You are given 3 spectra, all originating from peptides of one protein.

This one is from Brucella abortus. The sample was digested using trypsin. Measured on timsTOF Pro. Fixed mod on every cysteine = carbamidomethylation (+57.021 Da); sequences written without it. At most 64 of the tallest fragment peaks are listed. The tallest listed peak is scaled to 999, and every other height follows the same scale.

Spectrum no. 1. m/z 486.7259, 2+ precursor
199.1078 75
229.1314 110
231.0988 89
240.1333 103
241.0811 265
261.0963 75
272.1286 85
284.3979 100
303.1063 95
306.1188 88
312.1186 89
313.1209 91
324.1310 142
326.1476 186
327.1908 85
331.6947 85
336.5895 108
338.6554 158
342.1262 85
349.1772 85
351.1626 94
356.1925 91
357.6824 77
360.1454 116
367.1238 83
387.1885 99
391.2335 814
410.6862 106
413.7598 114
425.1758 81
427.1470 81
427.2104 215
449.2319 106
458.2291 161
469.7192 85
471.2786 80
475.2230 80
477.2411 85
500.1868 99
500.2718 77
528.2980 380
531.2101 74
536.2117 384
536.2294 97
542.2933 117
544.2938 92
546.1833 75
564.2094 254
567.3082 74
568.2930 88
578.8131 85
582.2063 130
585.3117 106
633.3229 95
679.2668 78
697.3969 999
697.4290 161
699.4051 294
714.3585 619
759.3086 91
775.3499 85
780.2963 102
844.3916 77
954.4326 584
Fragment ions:
391.2335  y3+
528.2980  y4+
585.3117  y5+
714.3585  y6+
357.6824  y6++
582.2063  b5+
679.2668  b6+
568.2930  y5-NH3+
241.0811  b2-H2O+
427.1470  b4-H2O+
564.2094  b5-H2O+
231.0988  a2+
360.1454  a3+
306.1188  int. EGH-H2O
324.1310  int. EGH
Call: EEEGHPFK
Match probability: 0.99
Competing matches: none found

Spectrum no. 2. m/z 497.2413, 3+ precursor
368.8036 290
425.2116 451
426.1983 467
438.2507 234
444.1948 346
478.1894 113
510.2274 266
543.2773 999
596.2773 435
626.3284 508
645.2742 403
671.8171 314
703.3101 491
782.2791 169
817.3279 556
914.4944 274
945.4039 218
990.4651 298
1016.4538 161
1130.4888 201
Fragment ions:
444.1948  y3+
543.2773  y4+
703.3101  y5+
945.4039  y7+
1016.4538  y8+
1130.4888  y9+
671.8171  y11++
Call: FVINAQNCVHCK
Match probability: 0.99
Competing matches: none found

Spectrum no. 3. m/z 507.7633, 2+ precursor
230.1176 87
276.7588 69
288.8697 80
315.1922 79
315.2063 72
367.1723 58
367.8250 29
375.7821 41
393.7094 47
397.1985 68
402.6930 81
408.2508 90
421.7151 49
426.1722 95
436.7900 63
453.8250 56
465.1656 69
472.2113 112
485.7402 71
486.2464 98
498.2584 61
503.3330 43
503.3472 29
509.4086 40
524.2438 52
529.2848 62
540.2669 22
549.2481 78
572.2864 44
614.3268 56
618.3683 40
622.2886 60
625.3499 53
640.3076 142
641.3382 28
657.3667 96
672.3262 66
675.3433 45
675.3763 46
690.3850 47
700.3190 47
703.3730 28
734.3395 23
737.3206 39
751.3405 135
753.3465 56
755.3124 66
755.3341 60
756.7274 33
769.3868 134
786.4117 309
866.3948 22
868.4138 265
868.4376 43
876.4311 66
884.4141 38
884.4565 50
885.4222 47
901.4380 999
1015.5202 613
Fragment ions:
315.2063  y3+
657.3667  y6+
786.4117  y7+
393.7094  y7++
901.4380  y8+
700.3190  b6+
868.4138  b8+
769.3868  y7-NH3+
884.4141  y8-NH3+
Call: LDEGREPAK
Match probability: 0.99
Competing matches: none found

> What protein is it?
Electron transfer flavoprotein-ubiquinone oxidoreductase (BruAb1_0640, Q57EB9).

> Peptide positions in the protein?
EEEGHPFK (75-82), LDEGREPAK (206-214), FVINAQNCVHCK (525-536).

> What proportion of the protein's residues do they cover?
Coverage = 29/563 residues = 5%.